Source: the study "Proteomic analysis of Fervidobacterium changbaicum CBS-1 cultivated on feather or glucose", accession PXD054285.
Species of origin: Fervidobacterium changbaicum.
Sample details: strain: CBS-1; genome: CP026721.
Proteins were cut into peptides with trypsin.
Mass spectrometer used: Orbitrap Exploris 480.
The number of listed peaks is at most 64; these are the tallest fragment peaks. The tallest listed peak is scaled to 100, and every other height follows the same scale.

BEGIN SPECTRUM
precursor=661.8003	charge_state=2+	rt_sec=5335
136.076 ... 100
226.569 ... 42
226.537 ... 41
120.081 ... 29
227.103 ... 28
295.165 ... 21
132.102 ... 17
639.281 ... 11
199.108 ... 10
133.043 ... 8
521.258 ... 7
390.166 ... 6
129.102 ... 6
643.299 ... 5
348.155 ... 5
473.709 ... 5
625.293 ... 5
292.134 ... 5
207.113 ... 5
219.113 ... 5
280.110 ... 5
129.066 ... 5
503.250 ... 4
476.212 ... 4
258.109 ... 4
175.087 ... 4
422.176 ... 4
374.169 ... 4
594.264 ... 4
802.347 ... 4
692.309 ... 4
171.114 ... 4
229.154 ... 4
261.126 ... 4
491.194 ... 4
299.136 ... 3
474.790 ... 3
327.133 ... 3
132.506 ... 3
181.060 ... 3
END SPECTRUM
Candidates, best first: {"FAEQYYPEYI": "toss-up", "FAEQYYPEYL": "toss-up"}
Mass alone cannot separate the I and L versions.
Precursor neutral mass: 1321.586 Da
Marked peaks (first sequence):
  132.102 y1+
  295.165 y2+
  521.258 y4+
  219.113 b2+
  348.155 b3+
  476.212 b4+
  639.281 b5+
  802.347 b6+
  503.250 y4-H2O+
  199.108 internal PE-CO
  227.103 internal PE
  258.109 internal EQ
  327.133 internal YY
  390.166 internal YPE
  120.081 Imm-F
  136.076 Imm-Y